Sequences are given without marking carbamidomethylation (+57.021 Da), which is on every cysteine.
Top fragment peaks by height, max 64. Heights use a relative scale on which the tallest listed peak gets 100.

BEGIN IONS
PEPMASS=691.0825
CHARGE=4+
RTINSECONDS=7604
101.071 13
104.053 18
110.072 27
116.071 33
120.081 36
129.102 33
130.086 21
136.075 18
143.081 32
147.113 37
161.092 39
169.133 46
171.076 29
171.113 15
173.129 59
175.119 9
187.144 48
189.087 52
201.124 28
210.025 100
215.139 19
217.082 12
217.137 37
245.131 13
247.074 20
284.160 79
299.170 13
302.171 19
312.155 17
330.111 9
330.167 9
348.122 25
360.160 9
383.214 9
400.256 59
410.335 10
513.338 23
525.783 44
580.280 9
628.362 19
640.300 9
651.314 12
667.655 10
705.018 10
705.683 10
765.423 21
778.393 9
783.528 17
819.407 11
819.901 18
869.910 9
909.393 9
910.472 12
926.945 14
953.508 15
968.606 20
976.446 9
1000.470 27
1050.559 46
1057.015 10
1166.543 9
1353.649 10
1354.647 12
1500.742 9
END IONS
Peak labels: 147.113 (y1), 400.256 (y4), 513.338 (y5), 628.362 (y6), 765.423 (y7), 383.214 (y7^2), 953.508 (y9), 1050.559 (y10), 525.783 (y10^2), 1353.649 (y13), 1500.742 (y14), 819.407 (y15^2), 869.910 (y16^2), 580.280 (y16^3), 926.945 (y17^2), 1000.470 (y18^2), 1057.015 (y19^2), 705.018 (y19^3), 189.087 (b2), 302.171 (b3), 129.102 (y1-H2O), 130.086 (y1-NH3), 171.076 (b2-H2O), 284.160 (b3-H2O), 161.092 (a2), 187.144 (int. TL-CO), 215.139 (int. TL), 217.082 (int. DT), 217.137 (int. LM-CO), 245.131 (int. LM), 247.074 (int. MD), 312.155 (int. DTL-H2O), 330.111 (int. MDT-H2O), 330.167 (int. DTL), 348.122 (int. MDT), 360.160 (int. LMD), 651.314 (int. PSTHDL), 104.053 (imm(M)), 110.072 (imm(H)), 120.081 (imm(F)), 1354.647 (y13 13C)
Sequence: STLMDTLFNTHFDSTPSTHDLPGVK (0.99)
Molecular formula: C121H185N31O41S
Intensity explained: 66%
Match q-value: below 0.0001
Source protein: Septin (DPMN_159526, A0A9D4IMX2)
Residues whose order the peaks leave open: S1-T2, M4-T6, D13-T15, S17-T18, P22-V24

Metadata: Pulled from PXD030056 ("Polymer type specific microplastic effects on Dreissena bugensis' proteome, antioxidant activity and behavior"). The specimen is from Dreissena rostriformis bugensis. Conditions of this sample: material: digestive gland. Proteolysis: trypsin. Run on Q Exactive HF-X.